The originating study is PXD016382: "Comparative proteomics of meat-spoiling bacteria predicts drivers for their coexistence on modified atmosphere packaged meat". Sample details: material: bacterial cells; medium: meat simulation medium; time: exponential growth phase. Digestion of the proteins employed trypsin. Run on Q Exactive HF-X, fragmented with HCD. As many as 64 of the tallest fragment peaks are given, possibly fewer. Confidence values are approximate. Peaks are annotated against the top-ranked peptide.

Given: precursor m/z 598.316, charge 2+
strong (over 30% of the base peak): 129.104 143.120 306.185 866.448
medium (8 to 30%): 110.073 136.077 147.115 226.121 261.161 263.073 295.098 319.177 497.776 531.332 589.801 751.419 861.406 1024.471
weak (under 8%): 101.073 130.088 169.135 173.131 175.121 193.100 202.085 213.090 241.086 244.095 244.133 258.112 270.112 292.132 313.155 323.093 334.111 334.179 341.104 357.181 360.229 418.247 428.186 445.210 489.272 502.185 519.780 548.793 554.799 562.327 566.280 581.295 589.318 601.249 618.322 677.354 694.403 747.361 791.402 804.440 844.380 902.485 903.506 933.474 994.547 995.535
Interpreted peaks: 175.121 y1+ | 319.177 y3+ | 418.247 y4+ | 531.332 y5+ | 694.403 y6+ | 751.419 y7+ | 866.448 y8+ | 994.547 y9+ | 497.776 y9++ | 554.799 y10++ | 202.085 b2+ | 445.210 b4+ | 313.155 b3-NH3+ | 428.186 b4-NH3+ | 589.801 parent-NH3++ | 226.121 int. VGS-H2O | 244.133 int. VGS | 334.179 int. GYL | 136.077 imm. Y
Proposed sequence: SNKDGYLVGSR
Probability: 0.99
Competing matches: none
Formula: C50H82N16O18
Share of listed intensity explained: 30%
Backbone bonds with an ion: 9 of 10
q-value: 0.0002
Residues the ladder does not order: G9-S10